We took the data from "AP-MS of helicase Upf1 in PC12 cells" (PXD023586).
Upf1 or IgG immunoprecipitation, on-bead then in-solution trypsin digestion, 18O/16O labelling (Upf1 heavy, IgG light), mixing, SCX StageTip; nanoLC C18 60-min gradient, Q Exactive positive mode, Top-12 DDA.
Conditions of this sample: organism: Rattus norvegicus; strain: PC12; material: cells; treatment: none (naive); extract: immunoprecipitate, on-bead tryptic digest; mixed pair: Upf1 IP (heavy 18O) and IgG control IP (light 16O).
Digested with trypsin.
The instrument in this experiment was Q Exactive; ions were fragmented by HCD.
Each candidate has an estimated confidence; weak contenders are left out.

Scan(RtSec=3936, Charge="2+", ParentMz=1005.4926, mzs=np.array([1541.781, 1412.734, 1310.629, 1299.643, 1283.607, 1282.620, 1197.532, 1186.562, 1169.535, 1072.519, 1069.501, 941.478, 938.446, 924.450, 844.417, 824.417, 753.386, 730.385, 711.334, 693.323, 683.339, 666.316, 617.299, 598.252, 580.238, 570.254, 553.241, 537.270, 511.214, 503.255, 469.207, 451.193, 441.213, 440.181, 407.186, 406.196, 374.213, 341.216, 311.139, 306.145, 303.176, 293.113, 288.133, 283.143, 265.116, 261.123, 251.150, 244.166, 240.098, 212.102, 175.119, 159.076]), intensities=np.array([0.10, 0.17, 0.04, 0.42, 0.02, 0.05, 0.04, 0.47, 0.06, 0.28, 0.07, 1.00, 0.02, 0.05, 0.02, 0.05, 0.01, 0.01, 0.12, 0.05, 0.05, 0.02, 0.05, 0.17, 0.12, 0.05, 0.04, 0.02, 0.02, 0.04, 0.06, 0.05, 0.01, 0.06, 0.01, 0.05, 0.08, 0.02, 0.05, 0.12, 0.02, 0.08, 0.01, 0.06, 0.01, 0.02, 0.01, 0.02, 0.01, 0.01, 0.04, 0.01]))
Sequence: SAFYEILNMPNLNEAQR
Posterior probability: 99%
Modifications: none | Formula: C88H136N24O28S | Monoisotopic mass: 2008.9677 Da | Intensity explained: 93% | Cleavages seen: 15 of 16 | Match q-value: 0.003 | Cleavage: one end was not made by the enzyme | Order not fixed by the main ion series: S1-A2
Matched peaks: 159.08 (b2), 175.12 (y1), 212.10 (internal PN), 265.12 (internal YE-28), 283.14 (internal FY-28), 288.13 (b3-18), 293.11 (internal YE), 303.18 (y2), 306.15 (b3), 311.14 (internal FY), 341.22 (internal ILN), 374.21 (y3), 406.20 (internal YEI), 440.18 (internal FYE), 441.21 (a4), 451.19 (b4-18), 469.21 (b4), 503.26 (y4), 570.25 (a5), 580.24 (b5-18), 598.25 (b5), 617.30 (y5), 683.34 (a6), 693.32 (b6-18), 711.33 (b6), 730.39 (y6), 824.42 (b7), 844.42 (y7), 924.45 (y8-17), 941.48 (y8), 1069.50 (b9), 1072.52 (y9), 1169.54 (y10-17), 1186.56 (y10), 1282.62 (y11-17), 1299.64 (y11), 1412.73 (y12), 1541.78 (y13)